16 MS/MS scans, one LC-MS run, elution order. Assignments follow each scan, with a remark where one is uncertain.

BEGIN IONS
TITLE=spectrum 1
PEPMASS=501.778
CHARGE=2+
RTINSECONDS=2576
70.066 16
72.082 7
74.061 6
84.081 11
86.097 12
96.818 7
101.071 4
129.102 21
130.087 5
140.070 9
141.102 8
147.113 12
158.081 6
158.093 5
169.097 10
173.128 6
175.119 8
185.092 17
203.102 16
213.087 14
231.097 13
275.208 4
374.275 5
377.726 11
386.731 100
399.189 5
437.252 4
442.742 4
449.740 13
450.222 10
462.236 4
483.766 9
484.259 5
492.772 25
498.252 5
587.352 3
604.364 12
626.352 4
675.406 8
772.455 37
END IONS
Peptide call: ETPATEVKK (confidence 99%)
What each peak is:
m/z 70.066: imm. P
m/z 72.082: imm. V
m/z 74.061: imm. T
m/z 84.081: imm. K-NH3
m/z 129.102: y1-H2O
m/z 130.087: y1-NH3
m/z 141.102: internal PA-CO
m/z 147.113: y1
m/z 169.097: internal PA
m/z 203.102: a2
m/z 213.087: b2-H2O
m/z 231.097: b2
m/z 275.208: y2
m/z 374.275: y3
m/z 377.726: y7-H2O(2+)
m/z 386.731: y7(2+)
m/z 399.189: b4
m/z 437.252: y8(2+)
m/z 492.772: p-H2O(2+)
m/z 498.252: internal PATEV
m/z 604.364: y5
m/z 626.352: internal PATEVK
m/z 675.406: y6
m/z 772.455: y7

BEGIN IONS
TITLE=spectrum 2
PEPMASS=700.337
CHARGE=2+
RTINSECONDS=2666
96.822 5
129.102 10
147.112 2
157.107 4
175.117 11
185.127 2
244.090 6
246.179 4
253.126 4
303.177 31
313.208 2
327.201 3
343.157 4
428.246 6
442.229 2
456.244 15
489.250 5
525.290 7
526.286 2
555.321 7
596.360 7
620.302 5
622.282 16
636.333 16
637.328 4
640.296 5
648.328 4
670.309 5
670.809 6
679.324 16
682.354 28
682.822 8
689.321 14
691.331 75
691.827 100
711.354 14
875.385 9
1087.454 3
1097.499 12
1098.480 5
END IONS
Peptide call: RRPDADAEADAGR (confidence 99%)
What each peak is:
m/z 157.107: y1-H2O
m/z 175.117: y1
m/z 244.090: internal DAG
m/z 303.177: y3
m/z 313.208: b2
m/z 489.250: y5
m/z 525.290: b4
m/z 622.282: y12(2+)
m/z 689.321: y7
m/z 691.331: p-H2O(2+)
m/z 691.827: p-NH3(2+)
m/z 711.354: b6
m/z 875.385: y9
m/z 1087.454: y11
m/z 1097.499: b10

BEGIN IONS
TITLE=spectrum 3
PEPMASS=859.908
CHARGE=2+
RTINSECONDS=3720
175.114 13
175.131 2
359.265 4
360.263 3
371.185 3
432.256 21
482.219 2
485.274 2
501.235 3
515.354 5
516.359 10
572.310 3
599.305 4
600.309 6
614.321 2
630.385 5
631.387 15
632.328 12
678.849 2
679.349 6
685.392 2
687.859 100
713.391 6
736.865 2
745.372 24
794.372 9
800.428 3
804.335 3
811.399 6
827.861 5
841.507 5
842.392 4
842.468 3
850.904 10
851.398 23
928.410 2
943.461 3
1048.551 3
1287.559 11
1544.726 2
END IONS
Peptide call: NDDPATASRPFDKER (confidence 90%)
What each peak is:
m/z 432.256: y3
m/z 678.849: y12-H2O(2+)
m/z 679.349: y12-NH3(2+)
m/z 687.859: y12(2+)
m/z 736.865: y13-NH3(2+)
m/z 745.372: y13(2+)
m/z 794.372: y14-NH3(2+)
m/z 850.904: p-H2O(2+)
m/z 851.398: p-NH3(2+)
m/z 928.410: b9
m/z 1287.559: b12

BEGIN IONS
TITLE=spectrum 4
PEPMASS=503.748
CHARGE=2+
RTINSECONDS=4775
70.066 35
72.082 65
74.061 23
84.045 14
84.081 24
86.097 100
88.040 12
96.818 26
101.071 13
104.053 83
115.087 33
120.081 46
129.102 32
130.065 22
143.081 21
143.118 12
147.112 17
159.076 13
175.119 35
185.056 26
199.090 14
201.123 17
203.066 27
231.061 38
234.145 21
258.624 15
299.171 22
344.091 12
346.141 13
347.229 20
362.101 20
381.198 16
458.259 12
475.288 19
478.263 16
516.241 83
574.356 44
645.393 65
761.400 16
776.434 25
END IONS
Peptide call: DDMAVQISK (confidence 99%)
What each peak is:
m/z 72.082: imm. V
m/z 84.045: imm. Q-NH3
m/z 84.081: imm. K-NH3
m/z 86.097: imm. L/I
m/z 88.040: a1
m/z 101.071: imm. Q
m/z 104.053: imm. M
m/z 129.102: y1-H2O
m/z 147.112: y1
m/z 201.123: internal IS
m/z 203.066: a2
m/z 231.061: b2
m/z 234.145: y2
m/z 299.171: internal AVQ
m/z 344.091: b3-H2O
m/z 347.229: y3
m/z 362.101: b3
m/z 458.259: y4-NH3
m/z 475.288: y4
m/z 574.356: y5
m/z 645.393: y6
m/z 776.434: y7

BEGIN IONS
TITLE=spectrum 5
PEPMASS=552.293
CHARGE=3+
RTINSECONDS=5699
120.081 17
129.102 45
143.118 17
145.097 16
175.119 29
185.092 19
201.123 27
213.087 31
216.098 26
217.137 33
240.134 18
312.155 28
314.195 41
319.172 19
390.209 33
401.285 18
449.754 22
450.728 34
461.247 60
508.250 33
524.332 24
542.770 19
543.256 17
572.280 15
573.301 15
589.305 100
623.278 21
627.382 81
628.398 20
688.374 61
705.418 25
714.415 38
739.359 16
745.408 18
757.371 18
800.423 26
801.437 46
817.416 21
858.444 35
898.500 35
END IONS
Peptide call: EKIEEQPSSPELIR (confidence 90%)
What each peak is:
m/z 175.119: y1
m/z 240.134: b2-H2O
m/z 314.195: y5(2+)
m/z 401.285: y3
m/z 449.754: y8(2+)
m/z 627.382: y5
m/z 714.415: y6
m/z 739.359: b6-H2O
m/z 757.371: b6
m/z 801.437: y7
m/z 898.500: y8

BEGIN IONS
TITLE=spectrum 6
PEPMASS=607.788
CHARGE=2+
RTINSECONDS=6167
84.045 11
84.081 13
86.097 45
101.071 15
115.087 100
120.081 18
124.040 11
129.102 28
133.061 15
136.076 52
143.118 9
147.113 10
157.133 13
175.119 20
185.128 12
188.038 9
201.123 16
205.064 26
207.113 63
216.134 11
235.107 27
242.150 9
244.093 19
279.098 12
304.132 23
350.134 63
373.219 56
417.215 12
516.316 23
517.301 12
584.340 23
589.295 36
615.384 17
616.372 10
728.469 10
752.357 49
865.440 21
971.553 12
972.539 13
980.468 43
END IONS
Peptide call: AYDLYTDPTR (confidence 99%)
What each peak is:
m/z 86.097: imm. L/I
m/z 136.076: imm. Y
m/z 175.119: y1
m/z 207.113: a2
m/z 235.107: b2
m/z 279.098: internal YD
m/z 350.134: b3
m/z 373.219: y3
m/z 589.295: y5
m/z 752.357: y6
m/z 865.440: y7
m/z 980.468: y8

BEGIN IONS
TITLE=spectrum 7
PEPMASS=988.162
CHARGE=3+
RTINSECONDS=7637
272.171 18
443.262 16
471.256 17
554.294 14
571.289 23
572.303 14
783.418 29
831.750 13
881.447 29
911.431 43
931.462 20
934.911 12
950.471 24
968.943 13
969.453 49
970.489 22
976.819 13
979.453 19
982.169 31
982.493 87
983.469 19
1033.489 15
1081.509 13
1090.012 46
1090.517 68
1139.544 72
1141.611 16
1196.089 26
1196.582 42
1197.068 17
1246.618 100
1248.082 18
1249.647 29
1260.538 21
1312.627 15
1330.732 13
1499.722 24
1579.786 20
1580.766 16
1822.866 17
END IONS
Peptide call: IGSNVTIVNKDHVEEADRSDQGFYIR (confidence 90%)
What each peak is:
m/z 443.262: a5
m/z 471.256: b5
m/z 554.294: b6-H2O
m/z 571.289: y9(2+)
m/z 572.303: b6
m/z 783.418: y6
m/z 911.431: y15(2+)
m/z 931.462: y24(3+)
m/z 950.471: y25(3+)
m/z 968.943: y16(2+)
m/z 982.169: p-H2O(3+)
m/z 982.493: p-NH3(3+)
m/z 1090.012: y18(2+)
m/z 1090.517: y18(2+) 13C
m/z 1139.544: y19(2+)
m/z 1141.611: b11
m/z 1196.089: y20(2+)
m/z 1196.582: y20(2+) 13C
m/z 1246.618: y21(2+)
m/z 1248.082: b23-NH3(2+)

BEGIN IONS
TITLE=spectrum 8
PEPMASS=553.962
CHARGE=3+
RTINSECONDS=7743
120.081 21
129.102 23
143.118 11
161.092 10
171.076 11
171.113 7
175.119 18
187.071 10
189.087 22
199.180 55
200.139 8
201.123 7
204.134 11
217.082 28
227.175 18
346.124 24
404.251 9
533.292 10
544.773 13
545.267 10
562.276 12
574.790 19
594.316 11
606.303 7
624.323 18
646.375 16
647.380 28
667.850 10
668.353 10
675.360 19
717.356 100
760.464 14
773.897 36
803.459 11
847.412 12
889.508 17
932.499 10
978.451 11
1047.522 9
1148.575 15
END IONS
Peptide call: ILGEVTDEKLNC(cam)LR (confidence 99%)
What each peak is:
m/z 143.118: internal LG-CO
m/z 171.113: internal LG
m/z 175.119: y1
m/z 187.071: internal GE
m/z 189.087: internal TD-CO
m/z 199.180: a2
m/z 201.123: internal VT
m/z 217.082: internal TD
m/z 227.175: b2
m/z 346.124: internal TDE
m/z 562.276: y4
m/z 574.790: y9(2+)
m/z 624.323: y10(2+)
m/z 675.360: y5
m/z 717.356: y12(2+)
m/z 773.897: y13(2+)
m/z 803.459: y6
m/z 932.499: y7
m/z 1047.522: y8
m/z 1148.575: y9

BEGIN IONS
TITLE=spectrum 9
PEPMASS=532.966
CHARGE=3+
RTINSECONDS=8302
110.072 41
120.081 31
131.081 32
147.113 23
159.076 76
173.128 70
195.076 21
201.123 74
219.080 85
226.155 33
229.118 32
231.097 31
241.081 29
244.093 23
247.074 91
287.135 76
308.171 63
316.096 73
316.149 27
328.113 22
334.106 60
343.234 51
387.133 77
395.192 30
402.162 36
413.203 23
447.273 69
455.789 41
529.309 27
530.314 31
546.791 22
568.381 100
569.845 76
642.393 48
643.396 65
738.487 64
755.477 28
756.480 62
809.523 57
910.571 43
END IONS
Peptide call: EESIDLTAGIPKPVK (confidence 99%)
What each peak is:
m/z 147.113: y1
m/z 231.097: a2
m/z 241.081: b2-H2O
m/z 316.149: internal SID
m/z 328.113: b3-H2O
m/z 343.234: y3
m/z 447.273: y9-NH3(2+)
m/z 455.789: y9(2+)
m/z 568.381: y5
m/z 569.845: y11(2+)
m/z 738.487: y7
m/z 809.523: y8
m/z 910.571: y9
Probably mixed in: GLHLLSGLPR (2+), giving b3 308.171, y5 529.309, y6 642.393, y7 755.477

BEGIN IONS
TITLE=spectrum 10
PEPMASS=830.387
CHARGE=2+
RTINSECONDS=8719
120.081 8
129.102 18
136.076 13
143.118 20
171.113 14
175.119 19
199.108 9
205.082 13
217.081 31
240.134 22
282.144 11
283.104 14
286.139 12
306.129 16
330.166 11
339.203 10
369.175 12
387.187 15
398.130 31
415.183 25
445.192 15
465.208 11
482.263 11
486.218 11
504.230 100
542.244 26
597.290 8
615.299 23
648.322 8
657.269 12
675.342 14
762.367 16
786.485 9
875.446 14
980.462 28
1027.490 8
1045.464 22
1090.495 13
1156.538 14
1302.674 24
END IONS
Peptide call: AVDTLDPDSLEPTTDA (confidence 99%)
What each peak is:
m/z 143.118: a2
m/z 171.113: b2
m/z 199.108: internal PT
m/z 205.082: y2
m/z 217.081: internal DT
m/z 286.139: b3
m/z 306.129: y3
m/z 330.166: internal DTL
m/z 369.175: b4-H2O
m/z 387.187: b4
m/z 415.183: internal PTTD
m/z 445.192: internal DTLD
m/z 482.263: b5-H2O
m/z 486.218: y5-H2O
m/z 504.230: y5
m/z 542.244: internal PDSLE
m/z 597.290: b6-H2O
m/z 615.299: b6
m/z 1027.490: b10
m/z 1045.464: y10
m/z 1156.538: b11

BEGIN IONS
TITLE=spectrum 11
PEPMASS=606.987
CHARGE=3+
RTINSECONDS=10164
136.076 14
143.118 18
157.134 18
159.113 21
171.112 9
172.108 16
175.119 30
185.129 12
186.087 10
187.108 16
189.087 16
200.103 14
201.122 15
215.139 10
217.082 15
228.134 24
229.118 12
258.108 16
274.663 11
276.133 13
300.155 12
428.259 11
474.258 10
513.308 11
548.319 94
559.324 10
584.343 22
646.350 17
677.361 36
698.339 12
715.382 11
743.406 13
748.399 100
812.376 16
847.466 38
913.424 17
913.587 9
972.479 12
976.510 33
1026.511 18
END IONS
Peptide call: VQTAIAMQEVAEPYIR (confidence 99%)
What each peak is:
m/z 136.076: imm. Y
m/z 143.118: internal VA-CO
m/z 157.134: internal AI-CO
m/z 171.112: internal VA
m/z 175.119: y1
m/z 185.129: internal AI
m/z 201.122: internal EV-CO
m/z 228.134: b2
m/z 229.118: internal EV
m/z 258.108: internal QE
m/z 274.663: y4(2+)
m/z 300.155: internal EVA
m/z 513.308: b5
m/z 548.319: y4
m/z 584.343: b6
m/z 677.361: y5
m/z 715.382: b7
m/z 748.399: y6
m/z 847.466: y7
m/z 972.479: b9
m/z 976.510: y8

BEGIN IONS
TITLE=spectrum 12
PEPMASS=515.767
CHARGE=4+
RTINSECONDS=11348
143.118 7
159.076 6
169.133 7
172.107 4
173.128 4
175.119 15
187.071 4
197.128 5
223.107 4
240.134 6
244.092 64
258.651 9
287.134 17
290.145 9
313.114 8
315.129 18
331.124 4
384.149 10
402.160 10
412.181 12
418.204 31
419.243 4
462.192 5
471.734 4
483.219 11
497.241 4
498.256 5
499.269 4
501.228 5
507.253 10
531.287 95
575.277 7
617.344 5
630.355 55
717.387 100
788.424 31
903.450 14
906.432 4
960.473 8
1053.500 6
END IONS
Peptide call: GIVNNLAEPVFSSDTPMIR (confidence 90%)
What each peak is:
m/z 143.118: a2
m/z 175.119: y1
m/z 258.651: y4(2+)
m/z 419.243: y3
m/z 499.269: y4-NH3
m/z 617.344: y5
m/z 906.432: y8
m/z 1053.500: y9

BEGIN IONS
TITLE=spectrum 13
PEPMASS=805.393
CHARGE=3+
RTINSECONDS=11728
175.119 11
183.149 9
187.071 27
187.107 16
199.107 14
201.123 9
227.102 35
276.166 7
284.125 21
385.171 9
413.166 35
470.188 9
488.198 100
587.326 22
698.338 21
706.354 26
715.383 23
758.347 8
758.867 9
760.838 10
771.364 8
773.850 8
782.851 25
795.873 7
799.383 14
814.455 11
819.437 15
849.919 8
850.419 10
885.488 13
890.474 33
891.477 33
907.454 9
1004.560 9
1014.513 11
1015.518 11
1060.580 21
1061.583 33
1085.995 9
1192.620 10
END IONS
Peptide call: QSLAM(ox)QLNEKLEDVTPLPEGEG (confidence 60%)
What each peak is:
m/z 187.071: y2-H2O
m/z 284.125: internal PEG
m/z 413.166: internal PEGE
m/z 470.188: y5-H2O
m/z 488.198: y5
m/z 698.338: y7
m/z 758.867: b13(2+)
m/z 771.364: b7-NH3
m/z 799.383: y8
m/z 849.919: b15-H2O(2+)
m/z 850.419: b15-NH3(2+)
m/z 907.454: b16(2+)

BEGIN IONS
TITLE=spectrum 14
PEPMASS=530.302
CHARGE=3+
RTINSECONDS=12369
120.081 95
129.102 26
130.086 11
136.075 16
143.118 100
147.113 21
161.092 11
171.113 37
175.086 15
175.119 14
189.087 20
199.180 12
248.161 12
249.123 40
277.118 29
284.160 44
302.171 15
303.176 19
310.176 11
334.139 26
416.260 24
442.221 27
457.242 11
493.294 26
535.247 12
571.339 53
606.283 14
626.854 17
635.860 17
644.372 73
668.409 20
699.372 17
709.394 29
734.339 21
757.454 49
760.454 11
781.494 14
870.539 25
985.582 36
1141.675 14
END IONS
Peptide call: TSGIPILM(ox)LTALGGTK (confidence 45%); or TSIGPILM(ox)LTALGGTK (confidence 45%)
Two adjacent residues could be the other way round.
What each peak is under the best match:
m/z 129.102: y1-H2O
m/z 130.086: y1-NH3
m/z 147.113: y1
m/z 161.092: a2
m/z 189.087: b2
m/z 248.161: y2
m/z 760.454: y8
Probably mixed in: STLLDLIAGR (2+), giving y1 175.119, b3 302.171, y3 303.176, y4 416.260, y6 644.372, y7 757.454, y8 870.539

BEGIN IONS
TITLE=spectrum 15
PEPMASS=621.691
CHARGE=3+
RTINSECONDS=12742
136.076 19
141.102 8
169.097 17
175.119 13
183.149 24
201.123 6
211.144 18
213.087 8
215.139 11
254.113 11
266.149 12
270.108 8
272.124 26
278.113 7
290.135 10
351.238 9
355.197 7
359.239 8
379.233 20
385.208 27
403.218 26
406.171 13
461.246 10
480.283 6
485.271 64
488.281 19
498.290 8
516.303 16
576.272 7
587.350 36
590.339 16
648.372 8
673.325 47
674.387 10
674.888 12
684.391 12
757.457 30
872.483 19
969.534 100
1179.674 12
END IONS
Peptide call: STTLIPAPLPDGIVEAIR (confidence 99%)
What each peak is:
m/z 141.102: internal PA-CO
m/z 169.097: internal PA
m/z 175.119: y1
m/z 183.149: internal IP-CO
m/z 211.144: internal IP
m/z 213.087: internal PD
m/z 215.139: internal TL
m/z 266.149: internal PAP
m/z 270.108: internal PDG
m/z 272.124: b3-H2O
m/z 290.135: b3
m/z 359.239: y3
m/z 379.233: y7(2+)
m/z 385.208: b4-H2O
m/z 403.218: b4
m/z 485.271: y9(2+)
m/z 488.281: y4
m/z 498.290: b5-H2O
m/z 516.303: b5
m/z 587.350: y5
m/z 590.339: y11(2+)
m/z 674.387: y13(2+)
m/z 674.888: y13(2+) 13C
m/z 684.391: b7
m/z 757.457: y7
m/z 872.483: y8
m/z 969.534: y9
m/z 1179.674: y11

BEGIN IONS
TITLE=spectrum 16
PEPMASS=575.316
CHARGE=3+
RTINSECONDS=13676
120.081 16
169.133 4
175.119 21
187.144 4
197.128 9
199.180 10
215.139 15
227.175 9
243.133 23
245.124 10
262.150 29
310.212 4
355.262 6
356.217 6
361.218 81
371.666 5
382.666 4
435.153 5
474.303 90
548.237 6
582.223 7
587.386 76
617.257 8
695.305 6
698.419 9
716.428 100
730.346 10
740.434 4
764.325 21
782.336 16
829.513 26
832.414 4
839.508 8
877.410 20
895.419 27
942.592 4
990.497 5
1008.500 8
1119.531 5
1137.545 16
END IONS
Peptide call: LTGM(ox)EFSLLELLVSR (confidence 99%)
What each peak is:
m/z 120.081: imm. F
m/z 175.119: y1
m/z 187.144: a2
m/z 197.128: b2-H2O
m/z 199.180: internal LL-CO
m/z 215.139: b2
m/z 227.175: internal LL
m/z 243.133: internal LE
m/z 245.124: y2-NH3
m/z 262.150: y2
m/z 356.217: internal LLE
m/z 361.218: y3
m/z 435.153: internal TGM(ox)E
m/z 474.303: y4
m/z 548.237: b5
m/z 587.386: y5
m/z 695.305: b6
m/z 698.419: y6-H2O
m/z 716.428: y6
m/z 764.325: b7-H2O
m/z 782.336: b7
m/z 829.513: y7
m/z 877.410: b8-H2O
m/z 895.419: b8
m/z 942.592: y8
m/z 990.497: b9-H2O
m/z 1008.500: b9
m/z 1119.531: b10-H2O
m/z 1137.545: b10

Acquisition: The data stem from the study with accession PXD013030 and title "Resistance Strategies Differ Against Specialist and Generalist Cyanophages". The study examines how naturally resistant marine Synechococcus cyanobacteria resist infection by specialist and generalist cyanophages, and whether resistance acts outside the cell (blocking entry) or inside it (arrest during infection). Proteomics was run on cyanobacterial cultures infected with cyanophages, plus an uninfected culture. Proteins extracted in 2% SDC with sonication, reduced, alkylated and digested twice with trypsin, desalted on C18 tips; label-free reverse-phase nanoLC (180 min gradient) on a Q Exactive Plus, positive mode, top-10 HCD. Conditions of this sample: organism: Synechococcus; treatment: uninfected. Digestion enzyme: trypsin. Note that fragmentation was by HCD.